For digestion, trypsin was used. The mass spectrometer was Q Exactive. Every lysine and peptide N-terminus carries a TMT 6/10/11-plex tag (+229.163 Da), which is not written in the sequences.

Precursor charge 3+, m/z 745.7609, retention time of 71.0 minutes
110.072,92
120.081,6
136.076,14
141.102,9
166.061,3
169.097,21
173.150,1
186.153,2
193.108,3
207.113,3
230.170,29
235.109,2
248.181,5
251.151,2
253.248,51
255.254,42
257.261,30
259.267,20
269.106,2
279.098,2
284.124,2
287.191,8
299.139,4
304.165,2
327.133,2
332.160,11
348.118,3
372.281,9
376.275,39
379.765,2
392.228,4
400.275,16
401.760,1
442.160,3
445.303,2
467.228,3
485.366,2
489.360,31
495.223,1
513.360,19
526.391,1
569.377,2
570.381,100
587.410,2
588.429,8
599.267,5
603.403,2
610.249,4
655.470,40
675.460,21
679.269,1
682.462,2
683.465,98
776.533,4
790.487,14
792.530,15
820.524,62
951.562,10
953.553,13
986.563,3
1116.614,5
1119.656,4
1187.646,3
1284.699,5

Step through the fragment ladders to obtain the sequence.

In neutral form, the 3+ precursor at m/z 745.7609 has a mass of 2234.261 Da.

y series, C-terminal residue first, counted from water plus a proton (19.018):
y1 376.275: +357.257 = K(+229.16)
y2 489.360: +113.085 = L/I
y3 588.429: +99.069 = V
y4 675.460: +87.031 = S
y5 790.487: +115.027 = D
y6 953.553: +163.066 = Y
y7 1116.614: +163.061 = Y
y8 1187.646: +71.032 = A
y9 1284.699: +97.053 = P
From the final y ion to the full peptide (MH+): 950.57 = residues not identified by this step

b series, read from the N-terminus, starting from a proton (1.007):
b1 287.191: +286.184 = G with the terminal +229.16
b2 400.275: +113.084 = L/I
b3 513.360: +113.085 = L/I
b4 570.381: +57.021 = G
b5 683.465: +113.084 = L/I
b6 820.524: +137.059 = H
b7 951.562: +131.038 = M
b9 1119.656: +168.094 = a mass that would fit A + P

The match is the peptide GLLGIHMPAYYDSVIK. Its calculated mass is 2234.254 Da. Caveat: nothing in these steps tells L from I.

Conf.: firm
Fragment assignments:
b4	570.38
b5	683.47
imm H	110.07
b6	820.52
a5	655.47
y1	376.28
y2	489.36
cleaved tag	230.17
int. PA	169.10
y4	675.46
b3	513.36
b2	400.28
a6	792.53
imm Y	136.08
y5	790.49
y6	953.55
int. PAY	332.16
b7	951.56
a2	372.28
int. PA-CO	141.10
y3	588.43
b1	287.19
y7	1116.61
y9	1284.70
b9	1119.66
int. PAYYD	610.25
int. YY-CO	299.14
int. YYD	442.16
int. AY-CO	207.11
y8	1187.65
a3	485.37
int. YY	327.13
int. AY	235.11
int. YD	279.10
int. HM	269.11
int. IH	251.15
b6-H2O++	401.76
int. PAYY	495.22